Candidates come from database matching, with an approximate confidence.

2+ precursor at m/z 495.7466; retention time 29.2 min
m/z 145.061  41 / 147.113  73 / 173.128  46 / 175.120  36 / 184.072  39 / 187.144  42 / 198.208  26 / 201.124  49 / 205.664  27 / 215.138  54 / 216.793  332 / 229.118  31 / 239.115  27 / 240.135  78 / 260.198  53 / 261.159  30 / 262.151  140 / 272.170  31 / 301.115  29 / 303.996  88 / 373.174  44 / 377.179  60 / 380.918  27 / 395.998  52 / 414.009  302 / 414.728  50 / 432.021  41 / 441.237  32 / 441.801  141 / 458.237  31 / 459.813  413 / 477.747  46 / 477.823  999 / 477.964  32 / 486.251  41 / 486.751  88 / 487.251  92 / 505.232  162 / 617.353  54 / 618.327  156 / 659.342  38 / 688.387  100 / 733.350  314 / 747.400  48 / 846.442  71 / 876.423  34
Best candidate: GSLDIQDSR 99%
PTMs: none; Precursor mass error: +0.9 ppm; Bonds covered: 6 of 8; Source protein: Nicalin (zgc:109965, Q4V9P4); Position in protein: 429-437; Protein's organism: Danio rerio; Neutral mass: 989.479 Da; Stretches of unproven order: G1-S2, I5-Q6
Identified fragments: 145.061 (b2), 175.120 (y1), 240.135 (b3-H2O), 262.151 (y2), 373.174 (b4), 377.179 (y3), 458.237 (y8-H2O++), 618.327 (y5), 733.350 (y6), 846.442 (y7)

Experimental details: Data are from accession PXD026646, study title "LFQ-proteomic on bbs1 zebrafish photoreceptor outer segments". Species sampled: Danio rerio. Conditions of this sample: material: photoreceptor outer segments (retina); genotype: bbs1 knockout; time: adult, 5 months; extract: sucrose gradient enriched outer segments. Enzyme: trypsin. Spectra from Q Exactive HF, fragmentation method HCD.